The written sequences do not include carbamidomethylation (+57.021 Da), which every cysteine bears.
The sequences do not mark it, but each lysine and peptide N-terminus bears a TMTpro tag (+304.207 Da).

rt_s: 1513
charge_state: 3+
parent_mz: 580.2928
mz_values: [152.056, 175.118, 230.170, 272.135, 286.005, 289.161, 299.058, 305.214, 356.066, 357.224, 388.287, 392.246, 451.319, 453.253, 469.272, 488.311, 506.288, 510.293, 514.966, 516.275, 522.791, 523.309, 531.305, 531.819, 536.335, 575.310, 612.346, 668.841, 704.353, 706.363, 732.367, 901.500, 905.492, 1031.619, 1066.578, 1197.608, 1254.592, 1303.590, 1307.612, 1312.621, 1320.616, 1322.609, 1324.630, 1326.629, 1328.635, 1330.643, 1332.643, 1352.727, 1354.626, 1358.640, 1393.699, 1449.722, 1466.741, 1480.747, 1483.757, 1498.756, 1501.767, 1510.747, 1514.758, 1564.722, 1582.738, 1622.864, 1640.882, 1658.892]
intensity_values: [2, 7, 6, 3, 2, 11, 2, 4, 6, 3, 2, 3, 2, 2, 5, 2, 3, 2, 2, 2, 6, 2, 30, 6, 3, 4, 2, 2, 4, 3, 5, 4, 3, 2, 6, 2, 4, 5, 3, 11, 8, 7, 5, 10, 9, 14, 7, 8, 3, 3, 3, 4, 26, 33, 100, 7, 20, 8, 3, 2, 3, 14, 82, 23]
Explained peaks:
175.118  y1 +R
289.161  y2 +N
469.272  y5^2 +SKE
1066.578  y6 +E
392.246  b1 +S
506.288  b2 +N
272.135  y2-NH3
575.310  b3-H3PO4
704.353  b4-H3PO4
612.346  b6-H3PO4^2
1352.727  b7-H3PO4
305.214  cleaved tag
Top candidate: SNS[Phospho]ESKENR
How sure: strong
PTMs: phosphorylation on S3; Chemical formula: C55[13C]14H118N17[15N]4O28P; Calculated monoisotopic mass: 1737.8544 Da; Explained intensity: 10%; Bond coverage: 6 of 8; Protein match: La ribonucleoprotein 1B (Larp1b, F6U5V1); Location: 246-254; Taxon: Mus musculus; Observed mass: 1737.857 Da; Residues whose order the peaks leave open: S5-E7

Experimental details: The biological source of the sample is Mus musculus. The sample: material: chondrocytes; extract: phosphopeptide enriched (Fe-NTA); fraction: 03. The peptides result from digestion with trypsin. MS/MS acquired on Orbitrap Fusion Lumos.